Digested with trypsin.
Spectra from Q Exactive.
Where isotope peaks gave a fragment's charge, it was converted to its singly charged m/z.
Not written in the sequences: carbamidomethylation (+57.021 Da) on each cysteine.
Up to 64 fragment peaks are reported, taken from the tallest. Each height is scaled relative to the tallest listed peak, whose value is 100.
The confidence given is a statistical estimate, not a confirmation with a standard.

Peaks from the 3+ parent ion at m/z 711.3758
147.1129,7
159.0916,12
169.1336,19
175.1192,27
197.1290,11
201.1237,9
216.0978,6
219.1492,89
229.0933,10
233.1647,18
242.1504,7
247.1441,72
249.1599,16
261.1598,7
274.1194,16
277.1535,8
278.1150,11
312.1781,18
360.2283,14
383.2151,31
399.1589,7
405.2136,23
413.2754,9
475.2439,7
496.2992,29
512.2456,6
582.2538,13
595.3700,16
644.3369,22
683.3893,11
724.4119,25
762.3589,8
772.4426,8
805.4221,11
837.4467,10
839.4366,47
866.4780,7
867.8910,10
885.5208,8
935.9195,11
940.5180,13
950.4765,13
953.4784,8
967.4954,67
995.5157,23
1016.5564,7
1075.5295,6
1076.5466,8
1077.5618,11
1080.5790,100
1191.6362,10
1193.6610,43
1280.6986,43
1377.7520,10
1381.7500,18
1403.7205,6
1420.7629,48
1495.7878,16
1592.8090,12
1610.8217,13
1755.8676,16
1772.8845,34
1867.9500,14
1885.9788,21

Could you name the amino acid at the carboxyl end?
It is arginine (R).

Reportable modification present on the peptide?
No, none to report.

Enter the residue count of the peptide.
Number of residues: 18.

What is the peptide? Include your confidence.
{"VFLYNNTSIIQDEVLAHR": "99%"}

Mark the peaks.
175.1192 y1, 201.1237 internal-SI, 216.0978 internal-NT, 219.1492 a2, 229.0933 internal-NN, 233.1647 internal-FL-28, 242.1504 internal-IQ, 247.1441 b2, 249.1599 internal-LY-28, 261.1598 internal-FL, 277.1535 internal-LY, 278.1150 internal-YN, 312.1781 y2, 360.2283 b3, 383.2151 y3, 475.2439 y8-18^2+, 496.2992 y4, 595.3700 y5, 724.4119 y6, 805.4221 y14^2+, 839.4366 y7, 950.4765 y8-17, 967.4954 y8, 1080.5790 y9, 1193.6610 y10, 1280.6986 y11, 1381.7500 y12, 1495.7878 y13, 1592.8090 y14-17, 1755.8676 y15-17, 1772.8845 y15, 1885.9788 y16

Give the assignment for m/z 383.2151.
m/z 383.2151: y3, the last 3 residues (AHR), charge 1+.

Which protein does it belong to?
DNA-directed RNA polymerases I and III subunit RPAC1 (NEMVEDRAFT_v1g122262, A7SL38), residues 89 to 106.